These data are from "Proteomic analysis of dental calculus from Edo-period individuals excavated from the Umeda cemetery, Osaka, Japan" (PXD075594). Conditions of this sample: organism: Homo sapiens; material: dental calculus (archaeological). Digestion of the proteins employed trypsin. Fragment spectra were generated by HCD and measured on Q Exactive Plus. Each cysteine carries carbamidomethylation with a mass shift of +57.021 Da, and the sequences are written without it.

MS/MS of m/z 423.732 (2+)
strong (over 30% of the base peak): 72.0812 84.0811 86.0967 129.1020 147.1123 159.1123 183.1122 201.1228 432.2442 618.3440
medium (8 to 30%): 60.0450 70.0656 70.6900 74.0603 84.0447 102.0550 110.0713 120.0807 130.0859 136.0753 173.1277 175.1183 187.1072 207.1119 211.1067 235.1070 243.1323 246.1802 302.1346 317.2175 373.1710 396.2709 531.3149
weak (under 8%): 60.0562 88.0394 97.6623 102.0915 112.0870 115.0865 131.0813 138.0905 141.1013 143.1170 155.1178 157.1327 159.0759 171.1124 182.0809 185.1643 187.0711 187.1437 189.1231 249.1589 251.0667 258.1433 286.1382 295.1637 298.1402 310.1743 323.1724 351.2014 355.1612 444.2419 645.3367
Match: EVSVDAVK
Probability correct: 99%
Other possibilities: -
Molecular formula: C36H63N9O14; Matched intensity: 49%; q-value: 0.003; Order not fixed by the main ion series: E1-V2
Fragment ions: {"Imm-S": 60.0450, "Imm-V": 72.0812, "Imm-E-H2O": 84.0447, "Imm-K-NH3": 84.0811, "Imm-D": 88.0394, "a1": 102.0550, "y1-H2O": 129.1020, "y1-NH3": 130.0859, "y1": 147.1123, "a2": 201.1228, "b2-H2O": 211.1067, "y2": 246.1802, "internal VDA": 286.1382, "b3-H2O": 298.1402, "internal SVD": 302.1346, "y3": 317.2175, "internal SVDA": 373.1710, "y4": 432.2442, "y5": 531.3149, "y6": 618.3440}